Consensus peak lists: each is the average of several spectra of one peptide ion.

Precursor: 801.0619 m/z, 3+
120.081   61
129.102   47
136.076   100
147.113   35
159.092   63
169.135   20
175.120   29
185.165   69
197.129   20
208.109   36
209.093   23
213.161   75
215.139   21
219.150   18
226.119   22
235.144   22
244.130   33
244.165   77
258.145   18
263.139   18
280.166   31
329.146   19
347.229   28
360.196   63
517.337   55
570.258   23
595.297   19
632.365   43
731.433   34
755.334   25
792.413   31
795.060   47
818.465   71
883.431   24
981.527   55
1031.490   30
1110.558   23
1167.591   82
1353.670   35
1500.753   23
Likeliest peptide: QPVFDAN[Deamidated]KFWGEYSVDGLTVK
Est. probability: 0.99
Molecular formula: C112H161N25O34 | Share of listed intensity explained: 69% | Bond coverage: 12 of 20
Explained peaks: 120.08 immonium F, 129.10 y1-H2O, 136.08 immonium Y, 147.11 y1, 159.09 immonium W, 169.14 PV-CO internal, 197.13 PV internal, 208.11 b2-H2O, 209.09 b2-NH3, 215.14 LT internal, 226.12 b2, 244.13 N[Deamidated]K internal, 347.23 y3, 517.34 y5, 570.26 b5-NH3, 632.37 y6, 731.43 y7, 755.33 b7-H2O, 795.06 p-H2O+++, 818.47 y8, 883.43 b8-H2O, 981.53 y9, 1031.49 b9-NH3, 1110.56 y10, 1167.59 y11, 1353.67 y12, 1500.75 y13

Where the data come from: The specimen is from Escherichia coli. Frag. method: HCD.